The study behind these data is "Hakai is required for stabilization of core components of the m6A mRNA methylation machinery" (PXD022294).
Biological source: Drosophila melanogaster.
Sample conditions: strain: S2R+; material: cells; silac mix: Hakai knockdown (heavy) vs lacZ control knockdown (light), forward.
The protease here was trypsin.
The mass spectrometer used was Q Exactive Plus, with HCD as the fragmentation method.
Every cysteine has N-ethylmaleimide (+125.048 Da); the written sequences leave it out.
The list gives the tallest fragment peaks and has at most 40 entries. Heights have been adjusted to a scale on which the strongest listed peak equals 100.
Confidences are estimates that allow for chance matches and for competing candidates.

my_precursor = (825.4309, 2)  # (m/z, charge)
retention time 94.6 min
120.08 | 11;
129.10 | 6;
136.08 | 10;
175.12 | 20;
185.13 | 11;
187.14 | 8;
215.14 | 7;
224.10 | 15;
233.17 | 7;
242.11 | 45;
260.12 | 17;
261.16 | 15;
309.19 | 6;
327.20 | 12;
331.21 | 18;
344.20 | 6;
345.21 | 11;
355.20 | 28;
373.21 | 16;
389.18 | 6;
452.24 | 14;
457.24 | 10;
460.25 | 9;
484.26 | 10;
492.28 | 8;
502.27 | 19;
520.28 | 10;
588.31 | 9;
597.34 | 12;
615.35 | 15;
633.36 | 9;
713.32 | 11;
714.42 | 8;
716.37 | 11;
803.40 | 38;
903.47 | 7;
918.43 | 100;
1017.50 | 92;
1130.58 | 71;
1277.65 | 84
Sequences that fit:
1. GTTIFLVDSQQEGVR, probability 0.99
Mods: none
Calculated monoisotopic mass: 1648.8420 Da
Precursor error: +3.1 ppm
Matched intensity: 83%
From protein: Complex I assembly factor Egm, mitochondrial (Egm, Q5U117)
Protein positions: 261-275
Taxon: Drosophila melanogaster
Labelled peaks: 120.08 is imm. F | 175.12 is y1 | 187.14 is internal TI-CO | 215.14 is internal TI | 233.17 is internal IF-CO | 242.11 is b3-H2O | 260.12 is b3 | 261.16 is internal IF | 331.21 is y3 | 345.21 is a4 | 355.20 is b4-H2O | 373.21 is b4 | 460.25 is y4 | 492.28 is a5 | 502.27 is b5-H2O | 520.28 is b5 | 588.31 is y5 | 615.35 is b6-H2O | 633.36 is b6 | 714.42 is b7-H2O | 716.37 is y6 | 803.40 is y7 | 918.43 is y8 | 1017.50 is y9 | 1130.58 is y10 | 1277.65 is y11